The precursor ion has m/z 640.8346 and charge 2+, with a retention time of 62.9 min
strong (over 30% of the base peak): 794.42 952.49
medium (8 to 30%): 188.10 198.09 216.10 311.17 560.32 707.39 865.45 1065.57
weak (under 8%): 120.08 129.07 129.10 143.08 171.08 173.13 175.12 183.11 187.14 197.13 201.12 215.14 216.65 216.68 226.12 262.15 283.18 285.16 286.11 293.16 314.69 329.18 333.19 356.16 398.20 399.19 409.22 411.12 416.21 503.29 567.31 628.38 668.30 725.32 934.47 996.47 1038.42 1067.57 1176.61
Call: NTISASFGGLASR (0.99)
Formula: C54H89N17O19; Precursor mass error: +2.0 ppm; Bonds covered: 10 of 12; Taxon: Homo sapiens; Observed mass: 1279.655 Da; Order taken from the database: N1-T2, G9-L10
Matched peaks: Imm-F = 120.08, internal IS-CO = 173.13, y1 = 175.12, internal IS-H2O = 183.11, internal TI-CO = 187.14, a2 = 188.10, internal TI-H2O = 197.13, b2-H2O = 198.09, internal IS = 201.12, internal TI = 215.14, b2 = 216.10, y2 = 262.15, b3-H2O = 311.17, b3 = 329.18, y3 = 333.19, b4-H2O = 398.20, b4-NH3 = 399.19, b4 = 416.21, y5 = 503.29, y6 = 560.32, y7 = 707.39, y8 = 794.42, y9 = 865.45, y10-H2O = 934.47, y10 = 952.49, y11 = 1065.57

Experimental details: Organism(s): Homo sapiens. Protease treatment was omitted before the peptides were measured. Acquisition was done on orbitrap.